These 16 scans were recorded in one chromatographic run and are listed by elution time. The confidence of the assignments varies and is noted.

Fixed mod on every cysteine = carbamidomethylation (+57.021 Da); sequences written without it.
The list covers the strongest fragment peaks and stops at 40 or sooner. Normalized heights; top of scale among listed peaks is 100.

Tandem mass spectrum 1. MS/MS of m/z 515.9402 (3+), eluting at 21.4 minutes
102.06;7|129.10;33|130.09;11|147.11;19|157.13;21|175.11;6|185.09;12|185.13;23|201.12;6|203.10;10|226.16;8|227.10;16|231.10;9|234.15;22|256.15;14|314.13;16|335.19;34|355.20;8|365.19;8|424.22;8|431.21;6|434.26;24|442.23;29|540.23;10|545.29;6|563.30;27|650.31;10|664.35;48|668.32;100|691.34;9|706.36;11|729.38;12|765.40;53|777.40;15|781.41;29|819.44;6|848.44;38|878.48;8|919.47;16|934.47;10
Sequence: KPESPEITTEVTSK (confidence 0.99)
Explained peaks: 102.06 is E immonium, 129.10 is y1-H2O, 130.09 is y1-NH3, 147.11 is y1, 175.11 is internal-TT-CO, 185.09 is internal-SP, 201.12 is internal-VT, 203.10 is internal-TT, 226.16 is b2, 227.10 is internal-PE, 231.10 is internal-TE, 234.15 is y2, 314.13 is internal-PES, 335.19 is y3, 355.20 is b3, 424.22 is b4-H2O, 431.21 is internal-TTEV, 434.26 is y4, 442.23 is b4, 540.23 is internal-PESPE, 545.29 is y5-H2O, 563.30 is y5, 650.31 is b6-H2O, 664.35 is y6, 668.32 is b6, 691.34 is b13-H2O++, 765.40 is y7, 781.41 is b7, 878.48 is y8

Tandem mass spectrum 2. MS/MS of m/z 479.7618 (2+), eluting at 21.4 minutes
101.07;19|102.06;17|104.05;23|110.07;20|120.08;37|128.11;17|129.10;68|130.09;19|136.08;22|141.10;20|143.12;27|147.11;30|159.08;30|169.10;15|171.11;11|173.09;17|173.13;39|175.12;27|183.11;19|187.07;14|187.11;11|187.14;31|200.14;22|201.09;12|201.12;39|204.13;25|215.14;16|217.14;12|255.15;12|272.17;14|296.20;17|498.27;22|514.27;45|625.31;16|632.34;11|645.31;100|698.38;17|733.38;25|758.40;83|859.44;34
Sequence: VTIMQNPR (confidence 0.99)
Explained peaks: 101.07 is Q immonium, 104.05 is M immonium, 173.13 is a2, 175.12 is y1, 183.11 is b2-H2O, 187.14 is internal-TI-CO, 201.12 is b2, 215.14 is internal-TI, 255.15 is y2-NH3, 272.17 is y2, 296.20 is b3-H2O, 514.27 is y4, 645.31 is y5, 758.40 is y6, 859.44 is y7

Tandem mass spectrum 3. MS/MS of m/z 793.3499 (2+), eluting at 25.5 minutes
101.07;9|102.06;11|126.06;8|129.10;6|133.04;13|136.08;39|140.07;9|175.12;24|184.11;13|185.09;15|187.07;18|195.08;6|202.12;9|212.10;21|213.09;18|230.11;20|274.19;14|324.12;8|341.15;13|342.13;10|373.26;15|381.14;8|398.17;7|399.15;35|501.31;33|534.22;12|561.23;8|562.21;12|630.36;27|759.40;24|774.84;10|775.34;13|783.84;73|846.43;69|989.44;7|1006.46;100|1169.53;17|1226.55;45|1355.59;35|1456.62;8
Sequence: QTEGYCSEEGAVVR with an M+1 precursor (confidence 0.90)
Explained peaks: 101.07 is a1, 102.06 is E immonium, 133.04 is C(cam) immonium, 136.08 is Y immonium, 175.12 is y1, 187.07 is internal-EG, 202.12 is a2, 212.10 is b2-H2O, 213.09 is b2-NH3, 230.11 is b2, 274.19 is y2, 341.15 is b3-H2O, 342.13 is b3-NH3, 373.26 is y3, 398.17 is b4-H2O, 399.15 is b4-NH3, 501.31 is y5, 561.23 is b5-H2O, 562.21 is b5-NH3, 630.36 is y6, 759.40 is y7, 783.84 is precursor-H2O++, 846.43 is y8, 989.44 is y9-NH3, 1006.46 is y9, 1169.53 is y10, 1226.55 is y11, 1355.59 is y12

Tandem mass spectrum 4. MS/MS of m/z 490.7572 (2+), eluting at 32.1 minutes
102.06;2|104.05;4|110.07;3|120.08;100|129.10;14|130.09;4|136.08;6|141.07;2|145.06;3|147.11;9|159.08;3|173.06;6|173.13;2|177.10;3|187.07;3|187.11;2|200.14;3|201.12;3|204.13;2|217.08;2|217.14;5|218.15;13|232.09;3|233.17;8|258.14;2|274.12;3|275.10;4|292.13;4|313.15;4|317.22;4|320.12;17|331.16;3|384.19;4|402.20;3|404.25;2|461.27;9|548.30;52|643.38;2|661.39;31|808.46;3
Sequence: DGFISGSVAK (confidence 0.99)
Explained peaks: 120.08 is F immonium, 129.10 is y1-H2O, 130.09 is y1-NH3, 145.06 is a2, 147.11 is y1, 173.06 is b2, 187.11 is internal-SV, 200.14 is y2-H2O, 201.12 is y2-NH3, 218.15 is y2, 232.09 is internal-SGS, 258.14 is internal-ISG, 292.13 is a3, 317.22 is y3, 320.12 is b3, 331.16 is internal-SGSV, 404.25 is y4, 461.27 is y5, 548.30 is y6, 643.38 is y7-H2O, 661.39 is y7, 808.46 is y8

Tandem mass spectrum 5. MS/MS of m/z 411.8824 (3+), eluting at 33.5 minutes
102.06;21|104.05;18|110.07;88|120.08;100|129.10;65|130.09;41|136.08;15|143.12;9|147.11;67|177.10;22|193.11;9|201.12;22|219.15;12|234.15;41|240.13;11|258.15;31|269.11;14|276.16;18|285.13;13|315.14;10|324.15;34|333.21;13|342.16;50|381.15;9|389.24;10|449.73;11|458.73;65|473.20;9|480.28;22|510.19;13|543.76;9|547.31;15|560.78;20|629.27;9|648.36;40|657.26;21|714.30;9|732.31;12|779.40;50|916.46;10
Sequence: IGFHMTGTLEK (confidence 0.99)
Explained peaks: 102.06 is E immonium, 104.05 is M immonium, 110.07 is H immonium, 120.08 is F immonium, 129.10 is y1-H2O, 130.09 is y1-NH3, 143.12 is a2, 147.11 is y1, 258.15 is y2-H2O, 269.11 is internal-HM, 276.16 is y2, 285.13 is internal-FH, 342.16 is internal-GFH, 389.24 is y3, 449.73 is y8-H2O++, 458.73 is y8++, 473.20 is internal-GFHM, 547.31 is y5, 560.78 is y10++, 648.36 is y6, 779.40 is y7, 916.46 is y8

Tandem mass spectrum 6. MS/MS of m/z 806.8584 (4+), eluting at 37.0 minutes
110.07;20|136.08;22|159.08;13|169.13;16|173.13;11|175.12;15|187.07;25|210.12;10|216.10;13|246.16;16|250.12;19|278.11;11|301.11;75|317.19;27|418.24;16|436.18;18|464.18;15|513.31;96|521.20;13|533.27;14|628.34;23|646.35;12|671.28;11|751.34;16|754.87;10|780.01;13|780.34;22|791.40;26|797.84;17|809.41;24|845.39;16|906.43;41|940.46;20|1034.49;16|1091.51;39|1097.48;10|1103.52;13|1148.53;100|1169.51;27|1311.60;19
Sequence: QSGSTNNPVSGPNSDHTSGTGHYMYIDVSGR with an M+2 precursor (confidence 0.60); else QSGSTN[+0.9840]NPVSGPNSDHTSGTGHYMYIDVSGR with an M+1 precursor (confidence 0.15); else QSGSTNN[+0.9840]PVSGPNSDHTSGTGHYMYIDVSGR with an M+1 precursor (confidence 0.10); else something else (confidence 0.15)
Deamidation and a 13C precursor both add about 1 Da.
Explained peaks, taking the likeliest candidate: 110.07 is H immonium, 136.08 is Y immonium, 175.12 is y1, 216.10 is b2, 418.24 is y4, 533.27 is y5, 628.34 is y6-H2O, 646.35 is y6, 671.28 is b7-H2O, 780.01 is y22+++, 780.34 is y22+++ isotope, 791.40 is y7-H2O, 809.41 is y7, 845.39 is y24+++, 940.46 is y8, 1097.48 is y20++, 1103.52 is y9, 1169.51 is y22++

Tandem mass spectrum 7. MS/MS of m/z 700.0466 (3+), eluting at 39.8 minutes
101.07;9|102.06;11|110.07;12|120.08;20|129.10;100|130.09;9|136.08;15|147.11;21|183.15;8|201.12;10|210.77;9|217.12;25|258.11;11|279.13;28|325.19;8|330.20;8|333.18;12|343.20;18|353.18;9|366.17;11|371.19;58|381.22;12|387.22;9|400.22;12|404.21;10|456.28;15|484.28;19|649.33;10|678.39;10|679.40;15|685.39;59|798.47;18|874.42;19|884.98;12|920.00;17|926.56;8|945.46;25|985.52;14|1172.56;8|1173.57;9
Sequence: unassigned

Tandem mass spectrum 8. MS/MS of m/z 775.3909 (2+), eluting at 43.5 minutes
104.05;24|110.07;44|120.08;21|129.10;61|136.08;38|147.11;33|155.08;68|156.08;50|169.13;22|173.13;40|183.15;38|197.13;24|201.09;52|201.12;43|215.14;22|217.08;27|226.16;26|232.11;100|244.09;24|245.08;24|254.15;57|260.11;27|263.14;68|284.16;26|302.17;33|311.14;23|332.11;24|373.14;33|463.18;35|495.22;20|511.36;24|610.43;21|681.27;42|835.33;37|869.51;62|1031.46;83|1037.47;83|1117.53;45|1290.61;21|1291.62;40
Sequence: KVVLAVDGSPYSDEA (confidence 0.60); else something else (confidence 0.40)
Explained peaks: 136.08 is Y immonium, 201.09 is y2-H2O, 511.36 is b5, 610.43 is b6, 681.27 is y6, 869.51 is b9

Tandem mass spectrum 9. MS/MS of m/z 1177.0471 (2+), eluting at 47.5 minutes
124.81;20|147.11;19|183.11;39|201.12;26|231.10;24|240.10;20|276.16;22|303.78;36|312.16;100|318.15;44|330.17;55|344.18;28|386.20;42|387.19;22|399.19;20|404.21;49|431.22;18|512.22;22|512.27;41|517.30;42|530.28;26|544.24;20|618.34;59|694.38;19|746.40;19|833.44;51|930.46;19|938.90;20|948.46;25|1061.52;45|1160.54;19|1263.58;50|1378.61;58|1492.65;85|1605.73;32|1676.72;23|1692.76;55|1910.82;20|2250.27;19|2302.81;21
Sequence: VTELSMSLNDSN[+0.9840]NNSQTLQEK (confidence 0.80); else VTELSMSLNDSNNN[+0.9840]SQTLQEK (confidence 0.15)
The peaks do not settle the modification site.
Explained peaks, taking the likeliest candidate: 147.11 is y1, 183.11 is b2-H2O, 201.12 is b2, 231.10 is internal-TE, 276.16 is y2, 312.16 is b3-H2O, 330.17 is b3, 344.18 is internal-TEL, 386.20 is y3-H2O, 387.19 is y3-NH3, 404.21 is y3, 431.22 is internal-TELS, 512.27 is b5-H2O, 517.30 is y4, 530.28 is b5, 618.34 is y5, 746.40 is y6, 833.44 is y7, 930.46 is y8-NH3, 1061.52 is y9, 1263.58 is y11, 1378.61 is y12, 1492.65 is y13, 1605.73 is y14, 1692.76 is y15, 1910.82 is y17

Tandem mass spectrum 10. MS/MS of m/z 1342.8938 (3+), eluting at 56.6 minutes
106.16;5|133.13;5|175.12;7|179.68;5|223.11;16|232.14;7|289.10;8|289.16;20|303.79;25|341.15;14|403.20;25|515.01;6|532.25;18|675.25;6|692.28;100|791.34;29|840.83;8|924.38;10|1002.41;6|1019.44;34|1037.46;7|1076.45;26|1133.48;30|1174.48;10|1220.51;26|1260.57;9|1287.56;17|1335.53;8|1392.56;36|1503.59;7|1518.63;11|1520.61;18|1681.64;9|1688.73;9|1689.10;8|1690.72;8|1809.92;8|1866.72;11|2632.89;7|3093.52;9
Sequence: SYPNEIHDSMICAGLQEGGVDACQGDSGGPMVCENGGR with an M+2 precursor (confidence 0.90); else SYPNEIHDSMICAGLQ[+0.9840]EGGVDACQGDSGGPMVCENGGR with an M+1 precursor (confidence 0.05)
Deamidation and a 13C precursor both add about 1 Da.
Explained peaks, taking the likeliest candidate: 175.12 is y1, 223.11 is a2, 232.14 is y2, 289.10 is internal-CQ, 289.16 is y3, 341.15 is internal-PNE, 403.20 is y4, 532.25 is y5, 675.25 is y6-NH3, 692.28 is y6, 791.34 is y7, 840.83 is y16++, 1002.41 is y9-NH3, 1019.44 is y9, 1076.45 is y10, 1133.48 is y11, 1174.48 is b10, 1220.51 is y12, 1287.56 is b11, 1335.53 is y13, 1392.56 is y14, 1503.59 is b29++, 1518.63 is b13, 1520.61 is y15, 1688.73 is b15, 1866.72 is y18

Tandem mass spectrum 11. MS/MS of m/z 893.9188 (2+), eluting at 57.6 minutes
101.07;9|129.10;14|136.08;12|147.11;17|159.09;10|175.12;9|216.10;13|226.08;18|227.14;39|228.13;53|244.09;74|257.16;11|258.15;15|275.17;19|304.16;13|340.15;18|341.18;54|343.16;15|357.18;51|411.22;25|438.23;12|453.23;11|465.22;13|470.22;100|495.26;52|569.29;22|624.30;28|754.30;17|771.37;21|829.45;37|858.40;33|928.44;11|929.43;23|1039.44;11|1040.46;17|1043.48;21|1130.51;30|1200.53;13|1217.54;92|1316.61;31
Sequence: [+43.0058]-ALNEVSSNASFEGYQK (confidence 0.65); else [+43.0058]-ALENVSSNASFEGYQK (confidence 0.05); else something else (confidence 0.30)
The peaks leave doubt about the order of one residue pair.
Explained peaks, taking the likeliest candidate: 101.07 is Q immonium, 129.10 is y1-H2O, 136.08 is Y immonium, 147.11 is y1, 216.10 is internal-NE-CO, 226.08 is internal-NE-H2O, 228.13 is b2, 244.09 is internal-NE, 257.16 is y2-H2O, 258.15 is y2-NH3, 275.17 is y2, 343.16 is internal-NEV, 357.18 is internal-LNE, 438.23 is y3, 465.22 is y8++, 495.26 is y4, 624.30 is y5, 771.37 is y6, 858.40 is b8, 929.43 is b9, 1043.48 is y9, 1130.51 is y10, 1200.53 is y11-NH3, 1217.54 is y11, 1316.61 is y12

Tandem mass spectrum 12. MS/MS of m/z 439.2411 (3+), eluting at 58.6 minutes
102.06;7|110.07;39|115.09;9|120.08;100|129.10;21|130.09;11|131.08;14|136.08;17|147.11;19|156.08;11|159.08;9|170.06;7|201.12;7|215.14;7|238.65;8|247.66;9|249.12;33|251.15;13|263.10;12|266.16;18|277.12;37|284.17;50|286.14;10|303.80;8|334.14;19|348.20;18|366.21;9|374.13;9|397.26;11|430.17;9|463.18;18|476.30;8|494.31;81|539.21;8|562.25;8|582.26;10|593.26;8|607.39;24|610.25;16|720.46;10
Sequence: FEFDAVIPLHK (confidence 0.99)
Explained peaks: 102.06 is E immonium, 110.07 is H immonium, 120.08 is F immonium, 129.10 is y1-H2O, 130.09 is y1-NH3, 147.11 is y1, 247.66 is y4++, 249.12 is a2, 251.15 is internal-LH, 263.10 is internal-FD, 266.16 is y2-H2O, 277.12 is b2, 284.17 is y2, 286.14 is internal-DAV, 334.14 is internal-FDA, 348.20 is internal-PLH, 397.26 is y3, 463.18 is internal-EFDA, 476.30 is y4-H2O, 494.31 is y4, 539.21 is b4, 582.26 is a5, 607.39 is y5, 610.25 is b5

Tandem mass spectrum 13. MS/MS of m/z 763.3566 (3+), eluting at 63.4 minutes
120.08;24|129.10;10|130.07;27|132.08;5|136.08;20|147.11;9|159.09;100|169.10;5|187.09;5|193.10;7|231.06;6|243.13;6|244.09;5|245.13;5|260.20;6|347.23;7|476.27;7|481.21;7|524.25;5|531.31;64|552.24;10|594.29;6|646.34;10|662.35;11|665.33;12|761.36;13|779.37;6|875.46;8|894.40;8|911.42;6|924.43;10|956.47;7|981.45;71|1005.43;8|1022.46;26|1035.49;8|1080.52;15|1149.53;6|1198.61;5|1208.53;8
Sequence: none found

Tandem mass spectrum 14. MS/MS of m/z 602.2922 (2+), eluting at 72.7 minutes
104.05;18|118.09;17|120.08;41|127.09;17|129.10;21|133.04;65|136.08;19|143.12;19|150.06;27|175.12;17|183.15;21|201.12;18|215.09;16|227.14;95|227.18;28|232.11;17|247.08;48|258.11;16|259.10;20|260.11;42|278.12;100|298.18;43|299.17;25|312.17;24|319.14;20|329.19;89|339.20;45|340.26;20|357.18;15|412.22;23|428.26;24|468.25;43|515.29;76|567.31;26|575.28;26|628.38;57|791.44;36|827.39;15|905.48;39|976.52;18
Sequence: MDIPLQEVCV (confidence 0.80); else something else (confidence 0.20)
Explained peaks: 104.05 is M immonium, 118.09 is y1, 133.04 is C(cam) immonium, 247.08 is b2, 260.11 is y2-H2O, 278.12 is y2, 827.39 is b7

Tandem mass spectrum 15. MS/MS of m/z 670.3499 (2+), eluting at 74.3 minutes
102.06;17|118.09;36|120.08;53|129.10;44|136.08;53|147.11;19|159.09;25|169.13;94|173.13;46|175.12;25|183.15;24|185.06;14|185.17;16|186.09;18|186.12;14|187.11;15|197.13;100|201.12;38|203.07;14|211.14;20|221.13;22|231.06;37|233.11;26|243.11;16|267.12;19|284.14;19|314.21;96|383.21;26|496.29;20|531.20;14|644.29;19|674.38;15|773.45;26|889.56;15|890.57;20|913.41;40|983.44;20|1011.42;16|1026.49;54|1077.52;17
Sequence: DDDGKPWVLPVV (confidence 0.85); else something else (confidence 0.15)
Explained peaks: 118.09 is y1, 159.09 is W immonium, 203.07 is a2, 231.06 is b2, 314.21 is y3, 383.21 is internal-PWV, 496.29 is internal-PWVL, 531.20 is b5, 913.41 is b8, 1026.49 is b9

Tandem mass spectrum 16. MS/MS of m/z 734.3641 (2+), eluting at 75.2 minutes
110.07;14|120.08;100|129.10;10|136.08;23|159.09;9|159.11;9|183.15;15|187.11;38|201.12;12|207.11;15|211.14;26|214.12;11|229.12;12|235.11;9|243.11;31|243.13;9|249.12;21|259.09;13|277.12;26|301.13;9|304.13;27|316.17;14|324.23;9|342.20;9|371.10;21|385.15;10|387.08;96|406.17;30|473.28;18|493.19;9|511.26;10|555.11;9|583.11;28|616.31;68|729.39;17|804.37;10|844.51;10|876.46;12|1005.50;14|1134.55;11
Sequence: VSFEEFLPIYHS (confidence 0.99)
Explained peaks: 110.07 is H immonium, 120.08 is F immonium, 136.08 is Y immonium, 159.11 is a2, 183.15 is internal-LP-CO, 187.11 is b2, 207.11 is internal-SF-CO, 211.14 is internal-LP, 235.11 is internal-SF, 243.11 is y2, 249.12 is internal-FE-CO, 259.09 is internal-EE, 277.12 is internal-FE, 301.13 is internal-YH, 316.17 is b3-H2O, 324.23 is internal-LPI, 406.17 is y3, 493.19 is internal-SFEE, 511.26 is internal-PIYH, 616.31 is y5, 729.39 is y6, 876.46 is y7, 1005.50 is y8, 1134.55 is y9

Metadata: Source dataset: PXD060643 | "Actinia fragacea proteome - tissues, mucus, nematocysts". Derived from Actinia fragacea. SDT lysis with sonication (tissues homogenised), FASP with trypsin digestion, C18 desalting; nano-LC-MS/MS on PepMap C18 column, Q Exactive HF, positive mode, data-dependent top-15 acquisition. Sample conditions: extract: SDT buffer protein extract, trypsin digest. The enzyme used for digestion was trypsin. Tandem mass spectra were obtained on Q Exactive HF by means of HCD fragmentation.